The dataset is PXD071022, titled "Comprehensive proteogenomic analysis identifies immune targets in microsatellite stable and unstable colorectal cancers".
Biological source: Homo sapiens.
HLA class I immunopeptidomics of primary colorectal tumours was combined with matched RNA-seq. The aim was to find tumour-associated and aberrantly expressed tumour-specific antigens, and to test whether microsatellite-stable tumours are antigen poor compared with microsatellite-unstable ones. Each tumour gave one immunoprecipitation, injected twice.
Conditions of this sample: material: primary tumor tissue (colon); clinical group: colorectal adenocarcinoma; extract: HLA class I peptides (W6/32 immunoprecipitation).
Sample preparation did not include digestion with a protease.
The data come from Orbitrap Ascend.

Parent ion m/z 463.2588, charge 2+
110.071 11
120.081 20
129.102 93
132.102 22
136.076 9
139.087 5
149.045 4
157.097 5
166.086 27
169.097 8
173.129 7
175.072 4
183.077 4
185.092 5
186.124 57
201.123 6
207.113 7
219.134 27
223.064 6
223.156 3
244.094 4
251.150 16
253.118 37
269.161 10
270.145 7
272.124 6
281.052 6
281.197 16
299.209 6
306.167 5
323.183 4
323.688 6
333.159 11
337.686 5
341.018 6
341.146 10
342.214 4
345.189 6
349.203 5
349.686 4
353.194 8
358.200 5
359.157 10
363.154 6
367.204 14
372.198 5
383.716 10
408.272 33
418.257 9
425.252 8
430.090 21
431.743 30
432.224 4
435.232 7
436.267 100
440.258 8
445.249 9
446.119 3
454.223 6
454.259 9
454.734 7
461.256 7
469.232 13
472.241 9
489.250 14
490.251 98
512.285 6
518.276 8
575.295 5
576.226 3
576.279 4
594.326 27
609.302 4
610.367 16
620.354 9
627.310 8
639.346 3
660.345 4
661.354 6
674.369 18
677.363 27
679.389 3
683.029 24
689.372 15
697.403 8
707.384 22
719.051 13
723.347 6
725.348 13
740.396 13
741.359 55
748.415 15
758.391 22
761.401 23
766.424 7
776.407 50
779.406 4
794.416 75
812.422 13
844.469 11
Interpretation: GKLHPSSSL
Probability correct: 99%
Elemental formula: C40H68N12O13
Calculated monoisotopic mass: 924.5029 Da
Explained intensity: 43%
Bond coverage: 6 of 8
Source protein: Trafficking protein particle complex subunit 13 (TRAPPC13, A5PLN9)
Taxon: Homo sapiens
Residues the ladder does not order: G1-K2, P5-S6
Ions assigned:
- 132.102: y1 +L
- 219.134: y2 +S
- 306.167: y3 +S
- 490.251: y5 +PS
- 627.310: y6 +H
- 740.396: y7 +L
- 186.124: b2 +GK
- 299.209: b3 +L
- 436.267: b4 +H
- 620.354: b6 +PS
- 707.384: b7 +S
- 794.416: b8 +S
- 201.123: y2-H2O
- 472.241: y5-H2O
- 609.302: y6-H2O
- 169.097: b2-NH3
- 281.197: b3-H2O
- 418.257: b4-H2O
- 689.372: b7-H2O
- 345.189: b7-H2O++
- 776.407: b8-H2O
- 408.272: a4
- 679.389: a7
- 766.424: a8
- 272.124: int(PSS)
- 359.157: int(PSSS)
- 435.232: int(LHPS)
- 110.071: imm. H
Likely also present: GKM(+15.99)GKGVSF (2+, m/z 463.74): y1 166.086, y2 253.118, b3 333.159, b5 518.276, b6 575.295, y6 594.326, b7 674.369, y7 741.359, b8 761.401